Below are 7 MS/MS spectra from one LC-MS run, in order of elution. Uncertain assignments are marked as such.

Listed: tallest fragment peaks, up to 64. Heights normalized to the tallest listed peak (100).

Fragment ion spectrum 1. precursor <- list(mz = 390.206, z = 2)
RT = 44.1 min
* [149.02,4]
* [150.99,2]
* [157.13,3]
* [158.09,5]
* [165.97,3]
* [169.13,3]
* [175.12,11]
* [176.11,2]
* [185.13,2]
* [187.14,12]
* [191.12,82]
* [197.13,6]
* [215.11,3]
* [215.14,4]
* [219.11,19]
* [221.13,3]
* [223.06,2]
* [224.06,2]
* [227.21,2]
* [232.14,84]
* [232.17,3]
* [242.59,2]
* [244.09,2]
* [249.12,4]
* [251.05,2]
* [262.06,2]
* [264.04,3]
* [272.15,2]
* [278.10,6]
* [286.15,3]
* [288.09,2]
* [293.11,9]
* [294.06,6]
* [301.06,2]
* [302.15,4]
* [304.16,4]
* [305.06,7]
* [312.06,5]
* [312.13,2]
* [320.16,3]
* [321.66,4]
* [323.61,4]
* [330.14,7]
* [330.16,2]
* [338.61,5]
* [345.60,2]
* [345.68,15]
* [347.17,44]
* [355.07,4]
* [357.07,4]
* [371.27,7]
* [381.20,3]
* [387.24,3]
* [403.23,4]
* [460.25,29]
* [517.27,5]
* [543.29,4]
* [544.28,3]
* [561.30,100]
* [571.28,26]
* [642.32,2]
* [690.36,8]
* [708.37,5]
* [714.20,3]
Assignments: y1 +R (175.12), y2 +G (232.14), y3 +D (347.17), y4 +L (460.25), y5 +T (561.30), y6 +F (708.37), b2 +AF (219.11), b3 +T (320.16), y1-17 (158.09), y2-17 (215.11), y3-17 (330.14), y5-18 (543.29), y5-17 (544.28), y5-18^2 (272.15), y6-18 (690.36), y6-18^2 (345.68), b3-18 (302.15), a2 (191.12), prec-18^2 (381.20), internal TL-28 (187.14), internal TL-18 (197.13), internal TL (215.14), internal FT-28 (221.13), internal FT (249.12), internal TLD (330.16)
Best candidate: AFTLDGR
How sure: confident
Close rivals: none close
Modifications: none
Chemical formula: C34H54N10O11
Monoisotopic mass: 778.3974 Da
Measured neutral mass: 778.397 Da
Cleavage: one end was not made by the enzyme

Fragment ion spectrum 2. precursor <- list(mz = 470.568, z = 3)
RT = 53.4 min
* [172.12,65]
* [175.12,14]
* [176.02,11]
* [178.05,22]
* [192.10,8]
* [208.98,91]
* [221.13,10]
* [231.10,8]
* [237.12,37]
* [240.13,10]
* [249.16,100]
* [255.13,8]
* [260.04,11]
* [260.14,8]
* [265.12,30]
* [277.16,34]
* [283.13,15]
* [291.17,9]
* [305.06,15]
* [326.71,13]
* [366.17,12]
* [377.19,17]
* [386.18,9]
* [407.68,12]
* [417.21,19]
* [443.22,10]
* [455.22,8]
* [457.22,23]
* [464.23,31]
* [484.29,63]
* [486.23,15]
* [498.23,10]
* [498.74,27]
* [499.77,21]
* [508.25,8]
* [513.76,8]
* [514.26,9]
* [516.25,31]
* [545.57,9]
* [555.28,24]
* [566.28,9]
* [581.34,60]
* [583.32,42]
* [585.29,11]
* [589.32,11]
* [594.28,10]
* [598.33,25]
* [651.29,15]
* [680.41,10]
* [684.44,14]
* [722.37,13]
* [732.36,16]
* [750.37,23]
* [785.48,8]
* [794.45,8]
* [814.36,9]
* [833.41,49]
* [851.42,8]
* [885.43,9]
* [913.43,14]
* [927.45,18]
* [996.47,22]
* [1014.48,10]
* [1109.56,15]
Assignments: y2 +YT (283.13), y8 (885.43), b2 +IY (277.16), b8 (927.45), b8^2 (464.23), b9^2 +V (513.76), y2-18 (265.12), y3-18 (366.17), y9-18 (1014.48), b8-18^2 (455.22), b10-18 (1109.56), b10-18^2 (555.28), a2 (249.16), internal TFH (386.18), internal TFHA (457.22), b9^2 isotope (514.26)
Best candidate: IYTFHAHGVTYT
How sure: likely
Close rivals: none close
Measured neutral mass: 1408.682 Da

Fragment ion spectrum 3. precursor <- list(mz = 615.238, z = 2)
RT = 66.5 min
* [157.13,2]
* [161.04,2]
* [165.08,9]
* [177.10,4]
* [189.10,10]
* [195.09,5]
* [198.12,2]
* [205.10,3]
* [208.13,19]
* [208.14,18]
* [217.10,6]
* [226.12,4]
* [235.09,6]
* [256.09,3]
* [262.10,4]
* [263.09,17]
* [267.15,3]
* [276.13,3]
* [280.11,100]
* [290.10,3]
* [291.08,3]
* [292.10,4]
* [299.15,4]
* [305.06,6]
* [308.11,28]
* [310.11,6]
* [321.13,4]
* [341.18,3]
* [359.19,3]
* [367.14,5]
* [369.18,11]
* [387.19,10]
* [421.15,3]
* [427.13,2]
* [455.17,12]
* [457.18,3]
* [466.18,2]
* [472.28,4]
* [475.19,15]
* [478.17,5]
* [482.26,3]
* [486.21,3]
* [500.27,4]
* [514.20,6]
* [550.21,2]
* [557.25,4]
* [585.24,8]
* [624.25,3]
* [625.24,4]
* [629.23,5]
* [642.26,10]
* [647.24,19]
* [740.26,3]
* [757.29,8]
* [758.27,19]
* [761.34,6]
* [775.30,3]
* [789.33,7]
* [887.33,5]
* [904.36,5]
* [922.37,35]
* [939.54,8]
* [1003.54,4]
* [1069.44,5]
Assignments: y4 (475.19), y6 +GD (647.24), y7 +Q (775.30), y8 +F (922.37), y9 +F (1069.44), b2 +C[Carbamidomethyl]F (308.11), b3 +F (455.17), y4-18 (457.18), y6-18 (629.23), y7-18 (757.29), y7-17 (758.27), y8-18 (904.36), b2-18 (290.10), b8-18^2 (466.18), a2 (280.11), internal GF-28 (177.10), internal HG (195.09), internal GF (205.10), internal FQ (276.13), internal GDH (310.11), internal GDHG (367.14)
Best candidate: C[Carbamidomethyl]FFQGDHGFD
How sure: confident
Close rivals: none close
Modifications: carbamidomethylation on C1
Chemical formula: C55H68N14O17S
Monoisotopic mass: 1228.4608 Da
Measured neutral mass: 1228.461 Da
Cleavage: one end was not made by the enzyme

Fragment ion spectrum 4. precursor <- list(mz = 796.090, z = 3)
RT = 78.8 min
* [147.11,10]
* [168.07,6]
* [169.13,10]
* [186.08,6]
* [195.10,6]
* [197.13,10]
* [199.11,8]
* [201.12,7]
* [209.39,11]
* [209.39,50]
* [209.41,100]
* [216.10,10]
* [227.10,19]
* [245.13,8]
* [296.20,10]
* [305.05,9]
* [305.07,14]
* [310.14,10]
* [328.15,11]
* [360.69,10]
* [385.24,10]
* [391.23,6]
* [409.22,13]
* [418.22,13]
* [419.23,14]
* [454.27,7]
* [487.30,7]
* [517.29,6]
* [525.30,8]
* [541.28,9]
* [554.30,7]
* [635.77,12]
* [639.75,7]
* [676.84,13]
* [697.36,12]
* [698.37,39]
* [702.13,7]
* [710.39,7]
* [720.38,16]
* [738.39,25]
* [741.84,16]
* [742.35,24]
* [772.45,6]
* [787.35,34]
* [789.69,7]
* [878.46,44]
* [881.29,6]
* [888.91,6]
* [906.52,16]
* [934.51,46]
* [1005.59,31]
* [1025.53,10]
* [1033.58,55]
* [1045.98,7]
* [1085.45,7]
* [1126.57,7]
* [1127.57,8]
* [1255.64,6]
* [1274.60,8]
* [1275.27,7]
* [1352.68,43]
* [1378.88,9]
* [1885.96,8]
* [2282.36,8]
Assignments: y1 +K (147.11), y8 (878.46), y9 +F (1025.53), y10 +T (1126.57), y12 +PE (1352.68), y12^2 (676.84), b6 (554.30), b8 +PS (738.39), b9^2 +P (418.22), b10 +V (934.51), b11 +V (1033.58), b11^2 (517.29), y2-17 (201.12), b8-18 (720.38), b8-18^2 (360.69), b9-18^2 (409.22), a10 (906.52), a11 (1005.59), internal PVV (296.20), internal PET-18 (310.14), internal PET (328.15), y10 isotope (1127.57)
Best candidate: RPAAASPSPVVPETFPYETAVAK at M+1
How sure: probable
Close rivals: none close
Modifications: none
Chemical formula: C109H169N27O33
Monoisotopic mass: 2384.2376 Da
Measured neutral mass: 2385.248 Da (M+1 peak)

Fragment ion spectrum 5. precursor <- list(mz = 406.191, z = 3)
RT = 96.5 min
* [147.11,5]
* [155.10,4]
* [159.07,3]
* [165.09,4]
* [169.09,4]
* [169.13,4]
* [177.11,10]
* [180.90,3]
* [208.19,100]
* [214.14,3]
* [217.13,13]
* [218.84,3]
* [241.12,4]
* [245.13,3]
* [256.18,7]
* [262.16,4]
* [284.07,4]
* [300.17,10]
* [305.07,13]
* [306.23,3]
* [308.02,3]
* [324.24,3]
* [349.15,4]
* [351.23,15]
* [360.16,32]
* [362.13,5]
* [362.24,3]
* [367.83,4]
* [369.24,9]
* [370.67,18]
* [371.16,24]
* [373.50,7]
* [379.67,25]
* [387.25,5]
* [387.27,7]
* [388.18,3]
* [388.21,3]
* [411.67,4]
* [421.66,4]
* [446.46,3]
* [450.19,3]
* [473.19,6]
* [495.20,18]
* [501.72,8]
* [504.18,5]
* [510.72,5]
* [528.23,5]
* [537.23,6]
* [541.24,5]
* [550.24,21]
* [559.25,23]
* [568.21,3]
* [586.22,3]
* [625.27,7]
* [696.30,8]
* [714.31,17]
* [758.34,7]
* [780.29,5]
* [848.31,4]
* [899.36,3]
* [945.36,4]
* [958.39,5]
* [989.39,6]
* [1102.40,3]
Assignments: y1 +K (147.11), y6 (758.34), y6^2 (379.67), y8^2 +FD (510.72), y9^2 +P (559.25), y6-18^2 (370.67), y6-17^2 (371.16), y8-18^2 (501.72), y9-18^2 (550.24), a2 (169.13), internal PFD (360.16)
Best candidate: VPFDPLDTFK + a calcium ion in place of two protons (+37.947 Da) (site open)
How sure: possible
Close rivals: none close
Measured neutral mass: 1215.551 Da

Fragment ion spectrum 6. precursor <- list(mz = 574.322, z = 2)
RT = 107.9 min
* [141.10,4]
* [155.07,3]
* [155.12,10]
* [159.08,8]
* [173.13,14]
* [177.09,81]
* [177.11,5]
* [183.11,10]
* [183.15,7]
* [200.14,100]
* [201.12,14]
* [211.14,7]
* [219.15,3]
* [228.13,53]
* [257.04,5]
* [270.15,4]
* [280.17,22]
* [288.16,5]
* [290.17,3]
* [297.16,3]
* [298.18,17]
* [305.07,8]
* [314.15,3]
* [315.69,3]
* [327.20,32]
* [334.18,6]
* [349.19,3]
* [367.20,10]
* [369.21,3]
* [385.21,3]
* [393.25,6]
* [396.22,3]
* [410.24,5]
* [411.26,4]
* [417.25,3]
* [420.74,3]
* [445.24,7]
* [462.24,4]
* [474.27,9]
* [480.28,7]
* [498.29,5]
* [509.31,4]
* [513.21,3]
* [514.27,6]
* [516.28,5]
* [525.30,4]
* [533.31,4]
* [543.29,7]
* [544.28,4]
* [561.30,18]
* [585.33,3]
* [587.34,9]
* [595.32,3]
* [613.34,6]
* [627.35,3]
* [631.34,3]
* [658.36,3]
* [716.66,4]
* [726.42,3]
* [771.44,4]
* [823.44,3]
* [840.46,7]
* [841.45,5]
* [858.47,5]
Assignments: y2 +SA (177.09), y3 +I (290.17), y6 +PLS (587.34), b2 +NI (228.13), b3 +V (327.20), b4 +F (474.27), b5 +S (561.30), b6 +P (658.36), b7 +L (771.44), b8 +S (858.47), y2-18 (159.08), b5-18 (543.29), b5-17 (544.28), b8-18 (840.46), b8-17 (841.45), a2 (200.14), a5 (533.31), internal LS-28 (173.13), internal LS-18 (183.11), internal PL-28 (183.15), internal LS (201.12), internal PL (211.14), internal SIS-18 (270.15), internal SPL-18 (280.17), internal SIS (288.16), internal SPL (298.18), internal VFS (334.18), internal SPLS (385.21), internal PLSI (411.26), internal FSPL (445.24), internal PLSIS (498.29)
Best candidate: NIVFSPLSISA
How sure: confident
Close rivals: none close
Modifications: none
Chemical formula: C53H86N12O16
Monoisotopic mass: 1146.6285 Da
Measured neutral mass: 1146.629 Da
Cleavage: one end was not made by the enzyme

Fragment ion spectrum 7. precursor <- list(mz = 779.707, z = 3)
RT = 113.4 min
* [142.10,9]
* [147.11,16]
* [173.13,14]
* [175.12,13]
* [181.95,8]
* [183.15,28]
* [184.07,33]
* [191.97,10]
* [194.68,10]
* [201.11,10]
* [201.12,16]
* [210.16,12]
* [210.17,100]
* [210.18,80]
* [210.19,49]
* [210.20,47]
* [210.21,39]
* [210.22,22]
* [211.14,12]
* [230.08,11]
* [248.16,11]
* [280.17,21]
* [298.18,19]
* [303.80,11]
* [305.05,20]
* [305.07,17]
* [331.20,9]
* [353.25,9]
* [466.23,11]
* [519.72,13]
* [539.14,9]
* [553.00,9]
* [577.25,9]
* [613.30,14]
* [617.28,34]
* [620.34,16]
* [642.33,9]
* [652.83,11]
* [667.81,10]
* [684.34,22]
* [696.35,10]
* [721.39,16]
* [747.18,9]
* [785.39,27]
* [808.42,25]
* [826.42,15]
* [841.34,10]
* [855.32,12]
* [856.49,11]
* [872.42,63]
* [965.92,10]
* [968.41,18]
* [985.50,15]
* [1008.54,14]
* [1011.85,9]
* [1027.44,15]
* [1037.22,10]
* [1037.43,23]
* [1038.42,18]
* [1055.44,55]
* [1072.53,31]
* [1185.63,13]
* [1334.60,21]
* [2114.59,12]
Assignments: y1 +K (147.11), y2 +T (248.16), y4 +AM[Oxidation] (466.23), y5 +F (613.30), y6 +A (684.34), y7 +T (785.39), y8 +S (872.42), y9 +I (985.50), y10 +S (1072.53), y11 +L (1185.63), b2 +ND (230.08), b7 (855.32), b8 +L (968.41), b9 +S (1055.44), y3-64 (331.20), y6-64 (620.34), y7-64 (721.39), y8-64 (808.42), y10-64 (1008.54), b9-18 (1037.43), b9-17 (1038.42), b12-18 (1334.60), a9 (1027.44), internal LSP-18 (280.17), internal LSP (298.18)
Best candidate: NDNDNIFLSPLSISTAFAM[Oxidation]TK + a sodium ion in place of a proton (+21.982 Da) (site open)
How sure: probable
Close rivals: none close
Measured neutral mass: 2336.099 Da

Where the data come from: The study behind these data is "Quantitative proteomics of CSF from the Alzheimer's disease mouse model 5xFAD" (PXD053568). Origin (species): Mus musculus. Digestion was done with trypsin. The measurements used Q Exactive HF as the mass spectrometer and HCD for fragmentation.